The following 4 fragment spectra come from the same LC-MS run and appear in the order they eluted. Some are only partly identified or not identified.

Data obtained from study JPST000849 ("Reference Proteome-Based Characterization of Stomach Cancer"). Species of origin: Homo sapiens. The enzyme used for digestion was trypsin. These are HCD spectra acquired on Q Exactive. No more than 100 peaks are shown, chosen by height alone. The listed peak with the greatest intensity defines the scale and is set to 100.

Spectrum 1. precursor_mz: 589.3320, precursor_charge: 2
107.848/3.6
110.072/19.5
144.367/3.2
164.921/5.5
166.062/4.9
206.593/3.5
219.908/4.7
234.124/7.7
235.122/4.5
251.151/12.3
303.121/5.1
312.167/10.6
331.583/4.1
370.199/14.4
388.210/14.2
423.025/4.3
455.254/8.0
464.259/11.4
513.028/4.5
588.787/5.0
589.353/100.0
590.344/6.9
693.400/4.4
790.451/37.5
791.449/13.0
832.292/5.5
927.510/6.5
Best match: IHHPSLPASGR[Label:13C(6)]
Chance of being right: 0.80
Alternatives: none close
Measured neutral mass: 1176.649 Da
Peaks accounted for: 110.072 -> Imm-H, 251.151 -> b2, 370.199 -> b3-H2O, 388.210 -> b3, 455.254 -> y9-H2O^2, 464.259 -> y9^2, 693.400 -> y7, 790.451 -> y8, 791.449 -> y8 13C, 927.510 -> y9

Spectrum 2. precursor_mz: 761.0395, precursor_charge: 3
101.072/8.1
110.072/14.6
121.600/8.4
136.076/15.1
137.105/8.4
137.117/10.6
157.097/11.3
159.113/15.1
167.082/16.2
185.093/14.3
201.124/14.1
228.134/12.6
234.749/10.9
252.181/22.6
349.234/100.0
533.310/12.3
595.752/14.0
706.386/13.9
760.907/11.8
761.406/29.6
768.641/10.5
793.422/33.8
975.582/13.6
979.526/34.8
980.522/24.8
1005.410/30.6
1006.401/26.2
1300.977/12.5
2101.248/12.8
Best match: METTHSFGNPSISVSTQQPPK[Label:13C(6)15N(2)]
Chance of being right: 0.90
Alternatives: none close
Molecular formula: C91[13C]6H153N25[15N]2O34S
Intensity explained: 62%
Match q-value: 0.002
Measured neutral mass: 2280.097 Da
Peaks accounted for: 101.072 -> Imm-Q, 110.072 -> Imm-H, 137.117 -> y1-H2O, 157.097 -> internal PS-CO, 167.082 -> internal PS-H2O, 185.093 -> internal PS, 201.124 -> internal SI, 252.181 -> y2, 349.234 -> y3, 706.386 -> y6, 793.422 -> y7, 979.526 -> y9, 980.522 -> y9 13C, 1005.410 -> b9

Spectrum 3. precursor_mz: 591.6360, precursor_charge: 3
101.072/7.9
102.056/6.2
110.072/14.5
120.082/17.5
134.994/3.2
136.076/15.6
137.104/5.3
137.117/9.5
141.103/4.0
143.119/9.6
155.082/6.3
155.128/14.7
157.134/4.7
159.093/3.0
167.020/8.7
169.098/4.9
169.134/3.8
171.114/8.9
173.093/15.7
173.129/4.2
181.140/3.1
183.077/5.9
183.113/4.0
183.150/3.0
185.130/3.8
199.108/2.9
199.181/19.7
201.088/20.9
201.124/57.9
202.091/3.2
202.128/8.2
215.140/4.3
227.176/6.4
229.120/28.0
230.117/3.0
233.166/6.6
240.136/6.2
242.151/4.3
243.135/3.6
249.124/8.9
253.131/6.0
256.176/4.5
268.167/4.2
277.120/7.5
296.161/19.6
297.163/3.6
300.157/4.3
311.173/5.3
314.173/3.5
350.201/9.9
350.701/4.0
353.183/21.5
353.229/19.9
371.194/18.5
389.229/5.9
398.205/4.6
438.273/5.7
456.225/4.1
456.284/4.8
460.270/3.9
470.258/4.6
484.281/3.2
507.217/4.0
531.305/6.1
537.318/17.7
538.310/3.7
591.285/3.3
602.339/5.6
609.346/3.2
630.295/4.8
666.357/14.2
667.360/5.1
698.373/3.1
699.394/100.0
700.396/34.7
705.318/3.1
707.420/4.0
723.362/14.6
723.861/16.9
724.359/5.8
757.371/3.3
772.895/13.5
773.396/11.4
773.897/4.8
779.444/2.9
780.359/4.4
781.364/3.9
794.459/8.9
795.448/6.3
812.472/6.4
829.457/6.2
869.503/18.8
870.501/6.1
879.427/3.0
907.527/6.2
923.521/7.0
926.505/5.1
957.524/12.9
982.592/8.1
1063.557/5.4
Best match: DLVGMGHHFLPSEPTK[Label:13C(6)15N(2)]
Chance of being right: 0.99
Alternatives: none close
Molecular formula: C73[13C]6H121N19[15N]2O23S
Intensity explained: 29%
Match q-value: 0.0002
Measured neutral mass: 1771.886 Da
Peaks accounted for: 102.056 -> Imm-E, 110.072 -> Imm-H, 120.082 -> Imm-F, 137.117 -> y1-H2O, 155.128 -> y1, 201.124 -> a2, 202.128 -> a2 13C, 229.120 -> b2, 256.176 -> y2, 353.229 -> y3, 666.357 -> y6, 667.360 -> y6 13C, 723.362 -> y13^2, 723.861 -> y13^2 13C, 724.359 -> y13^2 13C2, 772.895 -> y14^2, 773.396 -> y14^2 13C, 773.897 -> y14^2 13C2, 779.444 -> y7, 926.505 -> y8

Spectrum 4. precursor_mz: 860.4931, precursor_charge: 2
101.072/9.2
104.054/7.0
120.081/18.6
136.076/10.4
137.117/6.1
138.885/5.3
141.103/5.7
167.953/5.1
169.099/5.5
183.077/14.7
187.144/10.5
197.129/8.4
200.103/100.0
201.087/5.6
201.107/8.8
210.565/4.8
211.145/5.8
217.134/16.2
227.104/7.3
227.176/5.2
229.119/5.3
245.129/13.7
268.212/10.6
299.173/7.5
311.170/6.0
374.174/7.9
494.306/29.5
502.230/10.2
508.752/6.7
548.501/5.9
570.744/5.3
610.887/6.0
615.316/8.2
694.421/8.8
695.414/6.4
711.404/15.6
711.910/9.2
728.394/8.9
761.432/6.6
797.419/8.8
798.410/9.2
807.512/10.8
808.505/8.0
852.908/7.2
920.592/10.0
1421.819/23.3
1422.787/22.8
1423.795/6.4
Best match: AQVPFEQILSLPELK[Label:13C(6)15N(2)]
Chance of being right: 0.99
Alternatives: none close
Molecular formula: C74[13C]6H130N16[15N]2O23
Intensity explained: 67%
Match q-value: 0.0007
Measured neutral mass: 1718.972 Da
Peaks accounted for: 101.072 -> Imm-Q, 120.081 -> Imm-F, 137.117 -> y1-H2O, 183.077 -> b2-NH3, 197.129 -> internal VP, 200.103 -> b2, 201.107 -> b2 13C, 211.145 -> internal LP, 217.134 -> internal PF-CO, 227.104 -> internal PE, 227.176 -> internal IL, 245.129 -> internal PF, 268.212 -> y2, 299.173 -> b3, 374.174 -> internal PFE, 494.306 -> y4, 502.230 -> internal PFEQ, 615.316 -> internal PFEQI, 694.421 -> y6, 711.404 -> y12^2, 711.910 -> y12^2 13C, 807.512 -> y7, 920.592 -> y8, 1421.819 -> y12